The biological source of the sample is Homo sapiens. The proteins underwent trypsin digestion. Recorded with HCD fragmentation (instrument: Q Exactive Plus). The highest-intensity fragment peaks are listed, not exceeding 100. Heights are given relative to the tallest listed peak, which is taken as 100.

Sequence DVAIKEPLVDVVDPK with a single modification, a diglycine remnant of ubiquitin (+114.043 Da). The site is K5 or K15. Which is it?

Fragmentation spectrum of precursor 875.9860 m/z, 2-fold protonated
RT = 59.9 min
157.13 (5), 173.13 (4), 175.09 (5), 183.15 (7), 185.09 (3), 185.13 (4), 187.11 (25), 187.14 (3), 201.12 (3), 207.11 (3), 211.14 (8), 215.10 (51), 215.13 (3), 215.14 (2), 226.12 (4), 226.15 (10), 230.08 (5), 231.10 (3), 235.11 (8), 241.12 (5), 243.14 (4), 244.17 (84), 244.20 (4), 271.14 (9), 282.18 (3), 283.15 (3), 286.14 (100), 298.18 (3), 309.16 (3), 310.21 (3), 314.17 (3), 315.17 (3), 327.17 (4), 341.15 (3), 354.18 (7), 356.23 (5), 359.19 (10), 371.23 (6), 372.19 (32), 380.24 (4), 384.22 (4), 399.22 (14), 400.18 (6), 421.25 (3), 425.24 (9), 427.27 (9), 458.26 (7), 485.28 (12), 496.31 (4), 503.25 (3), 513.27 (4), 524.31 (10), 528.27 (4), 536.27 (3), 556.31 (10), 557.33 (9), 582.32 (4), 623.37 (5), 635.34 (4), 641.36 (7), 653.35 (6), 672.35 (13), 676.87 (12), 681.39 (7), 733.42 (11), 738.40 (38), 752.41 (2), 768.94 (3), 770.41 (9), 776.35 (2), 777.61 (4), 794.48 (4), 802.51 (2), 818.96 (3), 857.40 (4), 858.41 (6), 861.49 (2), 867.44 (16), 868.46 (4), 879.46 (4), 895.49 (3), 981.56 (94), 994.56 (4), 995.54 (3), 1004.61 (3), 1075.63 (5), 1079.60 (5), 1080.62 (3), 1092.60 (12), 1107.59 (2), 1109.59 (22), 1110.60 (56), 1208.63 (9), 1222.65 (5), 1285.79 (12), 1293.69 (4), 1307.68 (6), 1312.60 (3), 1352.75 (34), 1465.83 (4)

Compatible with y2 at 244.17, y9 at 981.56 and y10 at 1110.60: K5. Not compatible: K15. The modification is located at K5, i.e. DVAIK(+114.04)EPLVDVVDPK.

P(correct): 0.99
Interpreted peaks: 157.13 int(AI-28) | 183.15 int(PL-28) | 185.13 int(AI) | 187.11 a2 | 211.14 int(PL) | 215.10 b2 | 226.15 y2-18 | 244.17 y2 | 286.14 b3 | 310.21 int(PLV) | 314.17 int(VDV) | 354.18 int(K(+114.04)E-18) | 356.23 int(IK(+114.04)) | 359.19 y3 | 371.23 a4 | 372.19 int(K(+114.04)E) | 399.22 b4 | 425.24 int(PLVD) | 427.27 int(AIK(+114.04)) | 458.26 y4 | 524.31 int(PLVDV) | 556.31 int(AIK(+114.04)E) | 557.33 y5 | 623.37 int(PLVDVV) | 641.36 b5 | 672.35 y6 | 676.87 y11^2+ | 733.42 y12^2+ | 752.41 b6-18 | 768.94 y13^2+ | 770.41 b6 | 867.44 b7 | 981.56 y9 | 1079.60 b9 | 1092.60 y10-18 | 1110.60 y10 | 1293.69 b11 | 1352.75 y11 | 1465.83 y12